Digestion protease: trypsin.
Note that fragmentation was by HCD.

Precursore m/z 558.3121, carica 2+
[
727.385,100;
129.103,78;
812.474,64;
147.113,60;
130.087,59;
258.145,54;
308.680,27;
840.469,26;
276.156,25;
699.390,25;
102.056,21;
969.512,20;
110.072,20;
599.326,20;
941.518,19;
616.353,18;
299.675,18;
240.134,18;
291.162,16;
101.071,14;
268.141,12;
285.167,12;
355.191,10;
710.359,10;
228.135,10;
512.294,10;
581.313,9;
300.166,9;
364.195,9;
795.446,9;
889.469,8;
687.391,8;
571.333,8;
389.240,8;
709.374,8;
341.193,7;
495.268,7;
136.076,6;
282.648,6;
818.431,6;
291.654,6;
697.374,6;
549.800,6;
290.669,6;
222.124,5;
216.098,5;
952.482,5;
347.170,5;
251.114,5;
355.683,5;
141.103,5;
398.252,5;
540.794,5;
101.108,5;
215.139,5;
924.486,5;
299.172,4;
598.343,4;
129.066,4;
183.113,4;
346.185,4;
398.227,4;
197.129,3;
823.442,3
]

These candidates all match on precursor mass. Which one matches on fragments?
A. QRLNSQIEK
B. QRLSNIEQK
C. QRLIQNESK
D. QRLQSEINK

Chosen: A (QRLNSQIEK). Matched fragment ions of the b and y series: 12 for A, 6 for B, 4 for C and 4 for D.

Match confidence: near certain, 99%
Fragment matches: 727.385 -> b6, 129.103 -> y1-H2O, 812.474 -> a7, 147.113 -> y1, 130.087 -> y1-NH3, 258.145 -> y2-H2O, 840.469 -> b7, 276.156 -> y2, 699.390 -> a6, 102.056 -> immonium E, 969.512 -> b8, 599.326 -> b5, 941.518 -> a8, 291.162 -> b5-H2O²⁺, 101.071 -> a1, 268.141 -> b2-NH3, 285.167 -> b2, 355.191 -> b6-H2O²⁺, 710.359 -> b6-NH3, 228.135 -> LN internal, 512.294 -> b4, 581.313 -> b5-H2O, 300.166 -> b5²⁺, 364.195 -> b6²⁺, 571.333 -> a5, 389.240 -> y3, 709.374 -> b6-H2O, 495.268 -> b4-NH3, 291.654 -> b5-NH3²⁺, 549.800 -> parent-NH3²⁺, 216.098 -> SQ internal, 952.482 -> b8-NH3, 355.683 -> b6-NH3²⁺, 398.252 -> b3, 101.108 -> immonium K, 823.442 -> b7-NH3